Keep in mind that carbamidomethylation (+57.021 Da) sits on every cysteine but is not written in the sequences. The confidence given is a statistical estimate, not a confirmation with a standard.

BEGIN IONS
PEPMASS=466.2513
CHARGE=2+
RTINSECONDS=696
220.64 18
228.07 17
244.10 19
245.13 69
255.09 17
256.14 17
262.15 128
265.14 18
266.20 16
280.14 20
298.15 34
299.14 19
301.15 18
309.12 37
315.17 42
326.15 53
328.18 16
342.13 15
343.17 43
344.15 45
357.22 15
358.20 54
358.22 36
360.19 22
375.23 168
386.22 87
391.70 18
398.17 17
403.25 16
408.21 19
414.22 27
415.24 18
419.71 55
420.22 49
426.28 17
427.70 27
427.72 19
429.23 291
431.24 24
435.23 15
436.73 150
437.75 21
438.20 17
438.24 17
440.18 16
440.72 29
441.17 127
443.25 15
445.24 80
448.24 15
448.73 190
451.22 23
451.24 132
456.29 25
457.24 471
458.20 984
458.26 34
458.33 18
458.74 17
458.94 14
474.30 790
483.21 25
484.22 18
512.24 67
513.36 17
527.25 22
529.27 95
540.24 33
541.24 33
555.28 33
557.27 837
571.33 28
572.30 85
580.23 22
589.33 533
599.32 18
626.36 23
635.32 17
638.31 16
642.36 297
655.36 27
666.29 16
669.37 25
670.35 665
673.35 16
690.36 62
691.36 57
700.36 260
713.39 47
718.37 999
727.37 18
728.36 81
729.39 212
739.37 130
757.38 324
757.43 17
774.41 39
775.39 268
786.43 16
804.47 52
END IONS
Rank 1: GREDVISR
Estimated probability: 0.99
Not ruled out: nothing close
PTMs: none | Formula: C37H66N14O14 | Calculated mass: 930.4883 Da | Precursor mass error: -0.3 ppm | Backbone bonds with an ion: 6 of 7 | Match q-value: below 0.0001 | Protein match: RsbT co-antagonist protein RsbR (rsbRA, A0AAC9D507) | Neutral mass: 930.488 Da
Peak labels: 262.15: y2 +SR, 375.23: y3 +I, 474.30: y4 +V, 589.33: y5 +D, 718.37: y6 +E, 343.17: b3 +GRE, 458.20: b4 +D, 557.27: b5 +V, 670.35: b6 +I, 757.38: b7 +S, 245.13: y2-NH3, 357.22: y3-H2O, 358.20: y3-NH3, 456.29: y4-H2O, 572.30: y5-NH3, 700.36: y6-H2O, 429.23: y7-NH3^2, 326.15: b3-NH3, 440.18: b4-H2O, 441.17: b4-NH3, 540.24: b5-NH3, 739.37: b7-H2O, 315.17: a3, 529.27: a5, 642.36: a6, 729.39: a7, 457.24: precursor-H2O^2, 328.18: internal DVI, 344.15: internal EDV

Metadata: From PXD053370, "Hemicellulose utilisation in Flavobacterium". Organism of origin: Flavobacterium sp. F52. Sample conditions: strain: DSM2064 (UW101); material: whole cells; medium: minimal A medium with xyloglucan. Enzyme used for proteolysis: trypsin. Mass spectrometer used: Orbitrap Fusion.